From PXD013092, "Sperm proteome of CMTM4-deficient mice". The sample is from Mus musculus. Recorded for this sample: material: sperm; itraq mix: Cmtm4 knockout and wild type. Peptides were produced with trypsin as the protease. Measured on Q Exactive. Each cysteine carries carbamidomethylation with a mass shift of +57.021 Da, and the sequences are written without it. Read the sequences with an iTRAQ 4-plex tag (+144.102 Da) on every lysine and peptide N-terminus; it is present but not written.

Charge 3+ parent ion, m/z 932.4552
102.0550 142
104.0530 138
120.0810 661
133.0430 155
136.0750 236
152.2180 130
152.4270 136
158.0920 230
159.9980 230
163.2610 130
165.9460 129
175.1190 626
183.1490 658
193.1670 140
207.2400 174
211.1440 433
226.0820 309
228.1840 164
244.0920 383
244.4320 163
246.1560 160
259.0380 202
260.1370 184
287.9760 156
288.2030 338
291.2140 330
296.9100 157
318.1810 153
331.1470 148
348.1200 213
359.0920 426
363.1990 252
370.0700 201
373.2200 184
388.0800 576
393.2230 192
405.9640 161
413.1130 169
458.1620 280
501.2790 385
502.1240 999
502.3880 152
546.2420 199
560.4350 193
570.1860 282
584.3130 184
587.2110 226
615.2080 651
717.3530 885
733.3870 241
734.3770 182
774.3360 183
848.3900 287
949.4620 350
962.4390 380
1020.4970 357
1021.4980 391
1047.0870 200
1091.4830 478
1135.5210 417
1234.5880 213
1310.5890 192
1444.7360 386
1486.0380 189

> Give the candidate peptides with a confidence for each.
DLQTDMNELFPIVDASESQTELR
Chance of being right: 0.99

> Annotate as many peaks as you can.
b5 717.3530, imm F 120.0810, y1 175.1190, b8 1091.4830, y10 1135.5210, y9 M+1 1021.4980, y13 1444.7360, b3 501.2790, b7 962.4390, y9 1020.4970, y8 949.4620, y2 288.2030, b6 848.3900, y6 733.3870, y1-NH3 158.0920, y11 1234.5880, internal TDM 348.1200, b4-H2O 584.3130, b1 260.1370, b2 373.2200, imm E 102.0550, imm M 104.0530

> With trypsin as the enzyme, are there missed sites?
No site was missed.

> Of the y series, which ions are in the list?
y1, y2, y6, y8, y9, y10, y11 and y13.